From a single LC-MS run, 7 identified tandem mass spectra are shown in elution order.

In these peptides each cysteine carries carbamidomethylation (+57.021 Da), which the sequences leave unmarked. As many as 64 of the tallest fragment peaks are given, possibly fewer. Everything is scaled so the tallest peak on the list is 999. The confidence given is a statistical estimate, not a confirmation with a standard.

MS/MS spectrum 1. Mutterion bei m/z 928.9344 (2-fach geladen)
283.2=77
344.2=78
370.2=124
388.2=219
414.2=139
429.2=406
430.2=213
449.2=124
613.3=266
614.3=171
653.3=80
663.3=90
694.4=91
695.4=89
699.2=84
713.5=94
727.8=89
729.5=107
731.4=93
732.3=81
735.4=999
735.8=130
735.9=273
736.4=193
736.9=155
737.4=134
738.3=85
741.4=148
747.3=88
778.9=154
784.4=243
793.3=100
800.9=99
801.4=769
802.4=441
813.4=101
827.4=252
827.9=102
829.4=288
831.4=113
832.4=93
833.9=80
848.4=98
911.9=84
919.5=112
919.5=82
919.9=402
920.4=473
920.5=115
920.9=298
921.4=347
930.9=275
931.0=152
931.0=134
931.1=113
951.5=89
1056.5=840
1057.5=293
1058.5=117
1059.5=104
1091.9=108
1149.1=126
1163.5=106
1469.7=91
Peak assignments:
- y4, 429.2
- y7, 694.4
- y8, 831.4
- y10, 1056.5
- y14, 1469.7
- y14²⁺, 735.4
- y15²⁺, 778.9
- y16²⁺, 829.4
- b4, 388.2
- b6, 613.3
- b8, 801.4
- b11, 1163.5
- b16²⁺, 827.4
- y8-H2O, 813.4
- b3-H2O, 283.2
- b4-H2O, 370.2
- b7-NH3, 653.3
- b8-NH3, 784.4
- prec-H2O²⁺, 919.9
- b8 13C, 802.4
- y10 13C, 1057.5
Match: AQTSPQGMPQHPPAPQGQ
Est. probability: 99%

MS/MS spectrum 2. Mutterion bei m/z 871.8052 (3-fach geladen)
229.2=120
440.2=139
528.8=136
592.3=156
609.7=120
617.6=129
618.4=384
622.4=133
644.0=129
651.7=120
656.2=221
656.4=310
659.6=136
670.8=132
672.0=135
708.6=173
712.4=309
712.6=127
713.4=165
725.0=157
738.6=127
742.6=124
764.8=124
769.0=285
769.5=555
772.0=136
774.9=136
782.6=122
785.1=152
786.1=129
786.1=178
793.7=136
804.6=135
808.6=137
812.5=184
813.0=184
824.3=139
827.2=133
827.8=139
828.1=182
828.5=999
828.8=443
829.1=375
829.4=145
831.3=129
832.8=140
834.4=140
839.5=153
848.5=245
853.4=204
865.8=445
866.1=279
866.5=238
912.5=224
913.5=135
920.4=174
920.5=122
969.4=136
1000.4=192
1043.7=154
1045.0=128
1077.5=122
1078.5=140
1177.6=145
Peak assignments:
- y6, 618.4
- y11, 1077.5
- b6, 656.4
- b13²⁺, 712.4
- b14²⁺, 769.0
- b15²⁺, 812.5
- b23²⁺, 1177.6
- b24³⁺, 828.5
- b8 or b17²⁺, 912.5
- prec-H2O³⁺, 865.8
Match: VVEKAEQQKKAAIISAEGDSKAAEL
Est. probability: 90%

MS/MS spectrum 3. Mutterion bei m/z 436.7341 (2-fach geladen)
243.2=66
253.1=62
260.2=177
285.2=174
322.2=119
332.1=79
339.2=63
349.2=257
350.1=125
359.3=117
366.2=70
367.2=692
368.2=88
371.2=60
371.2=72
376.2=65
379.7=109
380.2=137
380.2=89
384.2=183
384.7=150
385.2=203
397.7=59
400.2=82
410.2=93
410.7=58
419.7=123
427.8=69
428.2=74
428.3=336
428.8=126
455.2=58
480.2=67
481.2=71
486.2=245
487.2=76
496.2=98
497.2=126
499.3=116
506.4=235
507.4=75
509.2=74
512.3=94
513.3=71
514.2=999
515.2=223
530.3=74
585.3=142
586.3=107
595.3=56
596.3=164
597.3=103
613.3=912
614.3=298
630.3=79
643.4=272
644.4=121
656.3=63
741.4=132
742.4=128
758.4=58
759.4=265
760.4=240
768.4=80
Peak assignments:
- y2, 260.2
- y3, 359.3
- y4, 506.4
- y5, 643.4
- y5²⁺, 322.2
- y6, 758.4
- y6²⁺, 379.7
- b3, 367.2
- b4, 514.2
- b5, 613.3
- b6, 741.4
- y2-NH3, 243.2
- b3-H2O, 349.2
- b4-H2O, 496.2
- b4-NH3, 497.2
- b5-H2O, 595.3
- b5-NH3, 596.3
- a3, 339.2
- prec-H2O²⁺, 427.8
- b3 13C, 368.2
- y4 13C, 507.4
- b4 13C, 515.2
- b5 13C, 614.3
- y5 13C, 644.4
Match: NDHFVKL
Est. probability: 99%

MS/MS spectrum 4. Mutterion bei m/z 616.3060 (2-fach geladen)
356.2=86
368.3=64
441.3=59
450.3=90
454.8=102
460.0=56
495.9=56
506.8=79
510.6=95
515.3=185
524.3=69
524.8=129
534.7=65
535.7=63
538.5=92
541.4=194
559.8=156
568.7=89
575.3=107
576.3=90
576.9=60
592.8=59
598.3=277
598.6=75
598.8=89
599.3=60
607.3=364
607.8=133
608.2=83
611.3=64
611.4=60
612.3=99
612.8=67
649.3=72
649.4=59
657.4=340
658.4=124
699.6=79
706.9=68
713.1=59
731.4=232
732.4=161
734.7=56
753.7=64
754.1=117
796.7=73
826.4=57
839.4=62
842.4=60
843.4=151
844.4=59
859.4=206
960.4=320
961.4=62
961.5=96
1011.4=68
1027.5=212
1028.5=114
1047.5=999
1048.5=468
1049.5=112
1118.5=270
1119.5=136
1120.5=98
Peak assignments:
- y5, 575.3
- y6, 731.4
- y7, 859.4
- y8, 960.4
- y9, 1047.5
- y9²⁺, 524.3
- y10, 1118.5
- y10²⁺, 559.8
- b6, 657.4
- b10, 1027.5
- y7-NH3, 842.4
- prec-H2O²⁺, 607.3
- b6 13C, 658.4
- y8 13C, 961.4
- b10 13C, 1028.5
- y9 13C, 1048.5
- y10 13C, 1119.5
Match: IASTQRPDGTW
Est. probability: 99%

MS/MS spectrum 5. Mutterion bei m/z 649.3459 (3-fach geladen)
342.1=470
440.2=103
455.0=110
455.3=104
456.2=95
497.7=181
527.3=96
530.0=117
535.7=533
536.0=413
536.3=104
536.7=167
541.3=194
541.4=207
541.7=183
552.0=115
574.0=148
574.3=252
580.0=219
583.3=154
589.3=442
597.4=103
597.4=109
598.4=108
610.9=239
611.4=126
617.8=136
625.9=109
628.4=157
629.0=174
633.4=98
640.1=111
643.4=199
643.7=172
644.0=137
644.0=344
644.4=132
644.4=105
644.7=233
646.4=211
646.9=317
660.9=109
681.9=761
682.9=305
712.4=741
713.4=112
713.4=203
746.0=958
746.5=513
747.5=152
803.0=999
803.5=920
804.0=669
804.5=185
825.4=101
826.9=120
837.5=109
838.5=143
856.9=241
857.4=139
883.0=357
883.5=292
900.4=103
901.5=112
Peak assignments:
- y2, 342.1
- y7, 825.4
- y11²⁺, 617.8
- b5, 597.4
- b6, 712.4
- b11²⁺, 610.9
- b12²⁺, 646.4
- b13²⁺, 681.9
- b14²⁺, 746.0
- b15²⁺, 803.0
- b15³⁺, 535.7
- b16²⁺, 883.0
- b16³⁺, 589.3
- b6 13C, 713.4
Match: ARQKLDPKIAVAAQNCY
Est. probability: 99%

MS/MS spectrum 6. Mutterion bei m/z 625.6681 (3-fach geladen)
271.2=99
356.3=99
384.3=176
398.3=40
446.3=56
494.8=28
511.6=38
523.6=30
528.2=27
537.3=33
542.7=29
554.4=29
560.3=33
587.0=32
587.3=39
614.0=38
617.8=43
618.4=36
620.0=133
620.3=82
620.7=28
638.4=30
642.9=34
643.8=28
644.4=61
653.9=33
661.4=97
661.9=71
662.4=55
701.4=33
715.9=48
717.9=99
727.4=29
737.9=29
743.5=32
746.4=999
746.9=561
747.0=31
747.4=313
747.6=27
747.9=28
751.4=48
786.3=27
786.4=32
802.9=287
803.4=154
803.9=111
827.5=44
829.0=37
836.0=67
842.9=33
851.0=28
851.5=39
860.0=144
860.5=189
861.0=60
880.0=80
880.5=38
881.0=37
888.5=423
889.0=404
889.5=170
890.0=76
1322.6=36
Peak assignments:
- y3, 446.3
- y5, 618.4
- y6, 746.4
- y11²⁺, 617.8
- y12²⁺, 661.4
- y13²⁺, 717.9
- y15²⁺, 802.9
- y16²⁺, 860.0
- y17²⁺, 888.5
- b3, 271.2
- b4, 384.3
- b6, 554.4
- b17²⁺, 836.0
- b6-NH3, 537.3
- a4, 356.3
- prec-H2O³⁺, 620.0
Match: VGNLGISGTTTKKGDLQW
Est. probability: 99%

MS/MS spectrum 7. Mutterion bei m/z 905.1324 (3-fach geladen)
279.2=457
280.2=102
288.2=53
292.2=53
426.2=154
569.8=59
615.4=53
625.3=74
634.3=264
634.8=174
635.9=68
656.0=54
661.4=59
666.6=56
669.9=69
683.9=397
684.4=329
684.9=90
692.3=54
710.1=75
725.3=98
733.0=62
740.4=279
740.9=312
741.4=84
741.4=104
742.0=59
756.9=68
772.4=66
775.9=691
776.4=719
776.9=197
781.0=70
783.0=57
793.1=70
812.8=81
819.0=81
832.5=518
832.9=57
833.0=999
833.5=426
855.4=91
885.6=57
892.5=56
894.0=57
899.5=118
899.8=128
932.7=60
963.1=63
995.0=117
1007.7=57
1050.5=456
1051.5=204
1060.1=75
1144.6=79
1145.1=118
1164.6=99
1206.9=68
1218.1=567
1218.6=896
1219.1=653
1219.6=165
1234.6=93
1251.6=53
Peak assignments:
- y2, 279.2
- y3, 426.2
- y6, 725.3
- y9, 1050.5
- y11, 1234.6
- b10²⁺, 569.8
- b11²⁺, 634.3
- b12²⁺, 683.9
- b13²⁺, 740.4
- b14²⁺, 775.9
- b15²⁺, 832.5
- b18²⁺, 995.0
- b21²⁺, 1145.1
- b22²⁺, 1218.6
- b22³⁺, 812.8
- prec-H2O³⁺, 899.5
- y9 13C, 1051.5
Match: VRSVHPYEVAEVIALPVEQGNFPY
Est. probability: 90%

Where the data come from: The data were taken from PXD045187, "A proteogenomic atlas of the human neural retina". The material is from Homo sapiens. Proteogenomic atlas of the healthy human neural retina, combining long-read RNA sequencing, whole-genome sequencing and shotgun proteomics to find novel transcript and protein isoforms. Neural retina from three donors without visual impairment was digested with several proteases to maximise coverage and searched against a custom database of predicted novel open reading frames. Sample conditions: material: neural retina; clinical group: healthy (no visual impairment). The digestion used chymotrypsin. For these measurements the instrument was timsTOF Pro 2. Expect fragment mass errors of up to 0.5 m/z.